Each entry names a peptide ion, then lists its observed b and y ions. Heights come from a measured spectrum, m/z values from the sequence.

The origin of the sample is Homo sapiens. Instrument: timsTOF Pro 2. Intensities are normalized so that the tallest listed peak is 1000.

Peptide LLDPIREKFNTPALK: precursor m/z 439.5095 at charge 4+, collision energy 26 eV
(331.234;702) y3
(428.287;776) y4
(439.255;806) b4
(529.334;575) y5
(643.377;627) y6
(707.414;1000) y12++
(708.440;784) b6
(790.446;455) y7

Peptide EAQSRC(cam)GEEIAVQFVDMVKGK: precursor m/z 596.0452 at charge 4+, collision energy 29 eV
(281.673;342) y5++
(329.146;80) b3
(332.229;593) y3
(339.186;280) y6++
(388.720;443) y7++
(431.298;154) y4
(459.690;137) b8++
(462.255;186) y8++
(524.212;791) b9++
(526.284;234) y9++
(562.338;410) y5
(572.279;289) b5
(575.818;725) y10++
(580.754;393) b10++
(611.337;424) y11++
(616.272;330) b11++
(665.806;195) b12++
(667.879;200) y12++
(677.365;1000) y6
(729.836;304) b13++
(732.400;207) y13++
(776.433;537) y7
(789.331;159) b7
(796.921;178) y14++
(825.432;169) y15++
(905.447;145) y16++
(918.373;205) b8
(923.502;583) y8
(1047.416;202) b9
(1051.560;246) y9
(1150.629;118) y10
(1160.500;84) b10
(1221.666;137) y11
(1231.537;289) b11
(1330.606;123) b12

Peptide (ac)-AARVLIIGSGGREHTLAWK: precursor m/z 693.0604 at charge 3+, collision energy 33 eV
(333.192;642) y2
(404.229;483) y3
(517.313;280) y4
(549.296;349) y9++
(577.807;564) y10++
(597.359;461) b12++
(618.361;203) y5
(649.834;457) y12++
(661.881;354) b13++
(666.430;220) b6
(755.420;271) y6
(780.934;466) b15++
(836.535;241) b8
(837.476;409) b16++
(868.994;190) y16++
(872.995;677) b17++
(884.462;259) y7
(966.034;1000) b18++
(1298.660;159) y12

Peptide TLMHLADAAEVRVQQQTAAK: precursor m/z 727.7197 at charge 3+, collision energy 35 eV
(483.238;475) b4
(515.294;989) y9++
(518.293;554) y5
(564.828;644) y10++
(596.323;367) b5
(629.349;514) y11++
(646.352;542) y6
(654.840;565) b12++
(700.386;576) y13++
(757.900;927) y14++
(793.418;429) y15++
(832.433;249) b15++
(849.960;1000) y16++
(918.490;689) y17++
(924.461;407) b9
(984.010;452) y18++
(1018.023;599) b19++

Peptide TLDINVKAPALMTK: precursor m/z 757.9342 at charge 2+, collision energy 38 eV
(248.160;755) y2
(330.166;852) b3
(379.201;1000) y3
(557.293;226) b5
(656.361;458) b6
(660.375;568) y6
(731.412;626) y7
(784.456;65) b7
(855.493;200) b8
(859.507;632) y8
(958.575;774) y9
(1072.618;194) y10
(1267.708;368) b12
(1300.729;129) y12

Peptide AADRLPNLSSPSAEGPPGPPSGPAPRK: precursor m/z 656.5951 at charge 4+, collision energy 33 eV
(369.698;792) b7++
(400.267;230) y3
(414.210;311) b4
(426.240;506) b8++
(453.761;647) y9++
(469.756;625) b9++
(482.272;506) y10++
(513.272;579) b10++
(527.294;357) b5
(530.799;596) y11++
(568.357;332) y5
(579.325;553) y12++
(605.315;630) b12++
(607.836;468) y13++
(625.378;221) y6
(672.357;128) y14++
(707.875;647) y15++
(712.410;315) y7
(738.389;485) b7
(751.392;506) y16++
(799.918;1000) y17++
(809.463;85) y8
(843.434;417) y18++
(851.473;340) b8
(859.429;392) b18++
(886.950;562) y19++
(906.516;345) y9
(938.505;311) b9
(963.537;264) y10
(1025.537;264) b10
(1028.508;111) b22++
(1060.590;855) y11
(1122.590;183) b11
(1157.643;379) y12
(1209.622;217) b12
(1214.664;38) y13
(1343.707;336) y14
(1501.776;268) y16

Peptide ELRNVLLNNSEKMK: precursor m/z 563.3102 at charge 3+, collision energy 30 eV
(306.677;651) b5++
(311.665;455) y5++
(425.708;521) y7++
(482.250;531) y8++
(513.278;469) b4
(535.291;545) y4
(577.320;536) b10++
(612.346;1000) b5
(622.323;435) y5
(645.348;311) y11++
(725.430;579) b6
(736.366;727) y6
(838.515;890) b7
(850.409;976) y7
(952.557;292) b8
(963.493;325) y8
(1153.632;321) b10
(1282.675;536) b11

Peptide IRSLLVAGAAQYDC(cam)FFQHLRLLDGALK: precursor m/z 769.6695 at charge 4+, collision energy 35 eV
(377.253;426) b7++
(388.255;363) y4
(441.282;926) b9++
(476.801;711) b10++
(540.830;414) b11++
(568.351;523) y10++
(583.393;227) b5
(682.461;652) b6
(705.914;402) y12++
(729.451;285) y7
(753.498;316) b7
(759.890;379) b14++
(779.449;1000) y13++
(810.520;793) b8
(859.464;367) y14++
(881.557;273) b9
(916.977;438) y15++
(952.594;504) b10
(998.509;246) y16++
(1039.517;207) b18++
(1062.538;258) y17++
(1080.652;309) b11
(1098.057;438) y18++
(1135.695;211) y10
(1162.086;355) y20++
(1174.110;316) b20++
(1197.605;246) y21++
(1230.652;211) b21++
(1243.716;387) b12
(1358.743;336) b13

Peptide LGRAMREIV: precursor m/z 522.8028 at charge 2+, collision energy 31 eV
(327.214;390) b3
(398.251;441) b4
(516.314;517) y4
(529.292;331) b5
(647.354;890) y5
(685.393;610) b6
(718.392;1000) y6
(814.435;771) b7
(874.493;966) y7
(931.514;373) y8

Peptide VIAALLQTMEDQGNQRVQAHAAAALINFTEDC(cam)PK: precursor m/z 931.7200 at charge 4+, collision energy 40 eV
(355.234;407) b4
(404.196;651) y3
(448.695;832) y7++
(468.318;1000) b5
(519.223;512) y4
(562.258;622) y9++
(581.402;413) b6
(648.266;622) y5
(709.461;564) b7
(749.313;535) y6
(810.508;453) b8
(829.404;355) y15++
(896.382;256) y7
(928.952;796) y17++
(934.488;244) b17++
(941.549;541) b9
(998.518;483) b18++
(1010.425;320) y8
(1123.509;337) y9
(1173.603;535) b22++
(1236.593;145) y10
(1244.640;430) b24++
(1270.127;337) y23++
(1301.182;604) b25++
(1307.630;343) y11
(1357.724;622) b26++
(1378.667;326) y12
(1520.741;314) y14

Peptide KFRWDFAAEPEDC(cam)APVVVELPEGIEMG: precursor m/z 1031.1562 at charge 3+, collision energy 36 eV
(336.122;824) y3
(449.206;497) y4
(476.245;661) b7++
(506.228;648) y5
(511.764;976) b8++
(576.285;812) b9++
(732.323;691) y7
(746.846;412) b12++
(826.862;612) b13++
(845.407;146) y8
(862.380;939) b14++
(960.441;618) b16++
(974.450;388) y9
(1009.975;545) b17++
(1059.509;576) b18++
(1073.518;370) y10
(1124.031;897) b19++
(1151.563;55) b9
(1172.587;133) y11
(1180.573;570) b20++
(1293.620;545) b22++
(1368.708;249) y13
(1378.673;1000) b24++
(1443.194;55) b25++
(1599.776;333) y15

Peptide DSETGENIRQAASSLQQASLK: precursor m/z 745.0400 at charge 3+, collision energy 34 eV
(203.066;66) b2
(260.197;65) y2
(332.109;311) b3
(337.695;161) y6++
(347.229;342) y3
(394.237;95) y7++
(418.266;243) y4
(433.157;643) b4
(481.269;171) y9++
(490.178;37) b5
(501.728;105) b9++
(516.788;150) y10++
(546.325;113) y5
(552.306;126) y11++
(565.757;269) b10++
(601.276;198) b11++
(616.336;152) y12++
(619.221;118) b6
(636.794;217) b12++
(674.383;527) y6
(680.310;171) b13++
(694.386;266) y13++
(723.826;116) b14++
(733.263;223) b7
(750.928;139) y14++
(780.368;94) b15++
(787.467;348) y7
(807.950;229) y15++
(844.398;92) b16++
(846.348;219) b8
(872.471;97) y16++
(874.499;358) y8
(900.982;930) y17++
(908.427;111) b17++
(943.946;131) b18++
(951.506;1000) y18++
(961.531;612) y9
(987.462;65) b19++
(1002.449;70) b9
(1016.027;421) y19++
(1032.568;227) y10
(1044.004;141) b20++
(1103.605;109) y11
(1130.507;60) b10
(1201.544;73) b11
(1231.664;85) y12
(1272.582;53) b12
(1359.614;70) b13
(1387.765;60) y13
(1559.730;68) b15